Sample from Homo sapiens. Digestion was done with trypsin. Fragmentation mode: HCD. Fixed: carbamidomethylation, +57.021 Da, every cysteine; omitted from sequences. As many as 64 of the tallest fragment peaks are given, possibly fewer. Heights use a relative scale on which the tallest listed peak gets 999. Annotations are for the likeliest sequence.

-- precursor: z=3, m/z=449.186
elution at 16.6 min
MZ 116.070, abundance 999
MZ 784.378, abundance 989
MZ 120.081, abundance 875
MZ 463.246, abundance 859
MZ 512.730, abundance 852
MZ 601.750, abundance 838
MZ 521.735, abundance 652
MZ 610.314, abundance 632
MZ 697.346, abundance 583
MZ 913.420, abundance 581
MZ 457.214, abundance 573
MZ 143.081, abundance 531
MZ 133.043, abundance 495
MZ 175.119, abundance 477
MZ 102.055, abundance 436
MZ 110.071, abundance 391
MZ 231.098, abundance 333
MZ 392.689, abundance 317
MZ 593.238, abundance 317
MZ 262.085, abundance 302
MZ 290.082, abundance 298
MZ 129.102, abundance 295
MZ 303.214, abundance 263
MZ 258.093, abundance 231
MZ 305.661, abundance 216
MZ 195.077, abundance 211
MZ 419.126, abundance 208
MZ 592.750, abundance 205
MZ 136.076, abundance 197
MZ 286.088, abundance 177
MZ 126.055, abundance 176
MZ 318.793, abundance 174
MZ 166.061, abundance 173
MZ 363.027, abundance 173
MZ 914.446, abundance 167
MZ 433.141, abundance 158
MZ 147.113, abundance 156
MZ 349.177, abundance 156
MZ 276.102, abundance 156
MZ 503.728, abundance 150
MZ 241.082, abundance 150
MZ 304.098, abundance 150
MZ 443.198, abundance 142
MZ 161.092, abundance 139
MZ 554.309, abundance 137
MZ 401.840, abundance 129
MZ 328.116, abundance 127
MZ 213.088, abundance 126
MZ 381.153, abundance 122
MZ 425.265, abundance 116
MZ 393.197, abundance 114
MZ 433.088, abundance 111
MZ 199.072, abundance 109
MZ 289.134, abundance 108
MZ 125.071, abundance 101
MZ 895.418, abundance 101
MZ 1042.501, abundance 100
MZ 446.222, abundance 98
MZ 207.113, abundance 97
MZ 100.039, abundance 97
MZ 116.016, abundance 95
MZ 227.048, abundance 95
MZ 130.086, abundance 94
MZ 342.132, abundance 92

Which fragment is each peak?
mz,ion
102.055,E immonium
116.070,a1
120.081,F immonium
133.043,C(cam) immonium
175.119,y1
262.085,internal CE-28
276.102,a2
286.088,b2-18
289.134,internal CK
290.082,internal CE
303.214,y2
304.098,b2
305.661,y4^2
349.177,y5^2
392.689,y6^2
419.126,internal CEE
433.141,b3
446.222,y3-17
457.214,y7^2
463.246,y3
512.730,y8-18^2
521.735,y8^2
592.750,y9-18^2
593.238,y9-17^2
601.750,y9^2
610.314,y4
697.346,y5
784.378,y6
895.418,y7-18
913.420,y7

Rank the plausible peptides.
[Acetyl]-TCEESSFCKR, 0.99

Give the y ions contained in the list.
y1, y2, y3, y4, y5, y6, y7, y8 and y9.